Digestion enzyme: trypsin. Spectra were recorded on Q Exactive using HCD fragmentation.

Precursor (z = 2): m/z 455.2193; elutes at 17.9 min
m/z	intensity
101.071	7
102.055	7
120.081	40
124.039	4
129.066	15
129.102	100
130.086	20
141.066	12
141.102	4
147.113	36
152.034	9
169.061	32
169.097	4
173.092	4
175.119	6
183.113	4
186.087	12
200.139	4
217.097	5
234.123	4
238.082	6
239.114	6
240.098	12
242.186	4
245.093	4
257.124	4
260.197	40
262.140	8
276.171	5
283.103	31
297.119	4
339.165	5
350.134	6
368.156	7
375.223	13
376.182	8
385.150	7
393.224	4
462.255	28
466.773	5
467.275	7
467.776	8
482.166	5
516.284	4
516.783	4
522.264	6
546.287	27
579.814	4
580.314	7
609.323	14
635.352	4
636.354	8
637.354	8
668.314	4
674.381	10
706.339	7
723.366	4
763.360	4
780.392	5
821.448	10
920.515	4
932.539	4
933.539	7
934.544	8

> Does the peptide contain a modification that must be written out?
Nope.

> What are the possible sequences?
EGNFSDLK
Confidence in the match: firm, 99%
Not ruled out: none

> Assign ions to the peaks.
a1 at 102.055, imm(F) at 120.081, y1-H2O at 129.102, y1-NH3 at 130.086, y1 at 147.113, b2-H2O at 169.061, y2-H2O at 242.186, y2 at 260.197, b3-H2O at 283.103, FSD internal at 350.134, y3 at 375.223, y4 at 462.255, y5 at 609.323, y6-NH3 at 706.339, y6 at 723.366, y7-NH3 at 763.360, y7 at 780.392

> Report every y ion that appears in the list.
y1, y2, y3, y4, y5, y6 and y7.

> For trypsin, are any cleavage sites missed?
The peptide contains none.